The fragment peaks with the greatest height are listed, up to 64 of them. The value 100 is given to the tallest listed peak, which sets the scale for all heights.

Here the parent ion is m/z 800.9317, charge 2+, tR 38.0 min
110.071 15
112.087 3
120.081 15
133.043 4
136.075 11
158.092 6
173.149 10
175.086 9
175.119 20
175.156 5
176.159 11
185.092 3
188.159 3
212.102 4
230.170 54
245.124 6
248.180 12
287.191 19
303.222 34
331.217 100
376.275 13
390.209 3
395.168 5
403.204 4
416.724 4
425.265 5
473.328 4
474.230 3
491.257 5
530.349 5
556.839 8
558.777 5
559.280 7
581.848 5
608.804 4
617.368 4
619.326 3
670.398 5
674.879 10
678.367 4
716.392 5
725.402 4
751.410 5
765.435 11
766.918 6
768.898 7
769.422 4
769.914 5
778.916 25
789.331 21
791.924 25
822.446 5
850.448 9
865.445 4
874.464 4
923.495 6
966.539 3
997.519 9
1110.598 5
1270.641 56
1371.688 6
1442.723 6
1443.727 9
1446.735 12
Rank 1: (tmt)-TPSYTAFITGASR (99%)
Modifications: a TMT 6/10/11-plex tag on the N-terminus
Formula: C69[13C]4H114N17[15N]O22
Error: +1.8 ppm
Intensity explained: 55%
Backbone bonds with an ion: 8 of 12
Source protein: Lactate utilization protein (DQK91_10510, A0A6P1ZIQ6)
Residues: 171-183
Taxon: Oceanidesulfovibrio marinus
Order taken from the database: P2-Y4, G10-S12
Peak assignments:
y1	175.119
y4	390.209
y5	491.257
y7	751.410
y8	822.446
y9	923.495
y12	1270.641
b1	331.217
b4	678.367
b6	850.448
b7	997.519
b8	1110.598
y1-NH3	158.092
y2-NH3	245.124
y5-NH3	474.230
a1	303.222
prec-H2O^2	791.924
int PS	185.092
immonium R-NH3	112.087
immonium F	120.081
immonium Y	136.075
tag ion	230.170

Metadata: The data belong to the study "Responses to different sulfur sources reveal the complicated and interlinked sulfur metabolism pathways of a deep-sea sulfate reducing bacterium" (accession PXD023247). Organism(s): Oceanidesulfovibrio marinus. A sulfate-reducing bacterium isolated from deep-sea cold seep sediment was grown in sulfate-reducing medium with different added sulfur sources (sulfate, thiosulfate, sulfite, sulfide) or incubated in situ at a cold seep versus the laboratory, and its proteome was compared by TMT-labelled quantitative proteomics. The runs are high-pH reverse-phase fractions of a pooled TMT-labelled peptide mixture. Sample conditions: run type: fraction series; strain: CS1; material: cells. Protease for the digest: trypsin. How were the spectra acquired? On Q Exactive Plus, using HCD.